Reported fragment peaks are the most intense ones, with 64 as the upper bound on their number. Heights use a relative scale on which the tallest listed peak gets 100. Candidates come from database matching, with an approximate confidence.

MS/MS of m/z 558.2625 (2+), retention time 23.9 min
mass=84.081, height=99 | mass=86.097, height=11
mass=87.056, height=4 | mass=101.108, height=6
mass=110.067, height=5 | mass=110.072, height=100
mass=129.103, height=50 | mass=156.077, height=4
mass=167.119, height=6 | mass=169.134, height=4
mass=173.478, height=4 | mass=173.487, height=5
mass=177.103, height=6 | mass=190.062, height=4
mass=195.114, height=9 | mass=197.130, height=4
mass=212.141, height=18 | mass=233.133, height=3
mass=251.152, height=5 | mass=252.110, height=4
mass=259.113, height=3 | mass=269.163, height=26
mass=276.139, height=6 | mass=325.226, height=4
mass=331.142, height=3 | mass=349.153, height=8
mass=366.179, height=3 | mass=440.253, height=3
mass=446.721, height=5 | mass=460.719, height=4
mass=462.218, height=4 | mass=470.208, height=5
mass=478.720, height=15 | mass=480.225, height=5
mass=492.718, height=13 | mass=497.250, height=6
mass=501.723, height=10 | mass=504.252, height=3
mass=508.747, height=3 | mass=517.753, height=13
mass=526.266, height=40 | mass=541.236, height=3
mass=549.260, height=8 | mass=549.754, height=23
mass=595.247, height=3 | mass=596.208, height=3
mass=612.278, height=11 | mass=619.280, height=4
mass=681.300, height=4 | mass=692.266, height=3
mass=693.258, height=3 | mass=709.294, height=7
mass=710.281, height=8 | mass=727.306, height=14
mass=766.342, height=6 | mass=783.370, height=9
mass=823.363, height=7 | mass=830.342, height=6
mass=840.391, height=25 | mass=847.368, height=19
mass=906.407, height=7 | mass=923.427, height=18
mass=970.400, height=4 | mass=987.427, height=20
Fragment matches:
| m/z | ion |
|---|---|
| 269.16 | y(2) |
| 497.25 | y(4) |
| 612.28 | y(5) |
| 727.31 | y(6) |
| 840.39 | y(7) |
| 987.43 | y(8) |
| 276.14 | b(2) |
| 504.25 | b(4) |
| 619.28 | b(5) |
| 847.37 | b(7) |
| 492.72 | b(8)^2 |
| 251.15 | y(2)-H2O |
| 366.18 | y(3)-NH3 |
| 480.23 | y(4)-NH3 |
| 595.25 | y(5)-NH3 |
| 709.29 | y(6)-H2O |
| 710.28 | y(6)-NH3 |
| 823.36 | y(7)-NH3 |
| 923.43 | y(8)-CH4SO |
| 970.40 | y(8)-NH3 |
| 212.14 | b(2)-CH4SO |
| 259.11 | b(2)-NH3 |
| 325.23 | b(3)-CH4SO |
| 440.25 | b(4)-CH4SO |
| 783.37 | b(7)-CH4SO |
| 830.34 | b(7)-NH3 |
| 101.11 | a(1) |
| 526.27 | p-CH4SO^2 |
| 549.26 | p-H2O^2 |
| 549.75 | p-NH3^2 |
| 252.11 | internal-NH |
| 84.08 | imm K-NH3 |
| 86.10 | imm L/I |
| 87.06 | imm N |
| 110.07 | imm H |
First choice: KM[Oxidation]LDDNNHL
ID confidence: 0.99
Molecular formula: C45H74N14O17S
Monoisotopic mass: 1114.5077 Da
Error: +2.5 ppm
Matched intensity: 73%
Bond coverage: 7 of 8
Organism: Homo sapiens

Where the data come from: Sample origin: Homo sapiens. The sample: run type: fraction series; strain: SK-N-MC expressing HLA-A*02:01; material: cells; health: Ewing sarcoma; treatment: interferon gamma; dose: 100 IU/mL; time: 24 h; extract: HLA class I peptides (bb7.2 immunoprecipitation); fraction: 3. The peptides were not produced by a protease digestion step. Note that the data were acquired on Orbitrap Fusion with HCD fragmentation.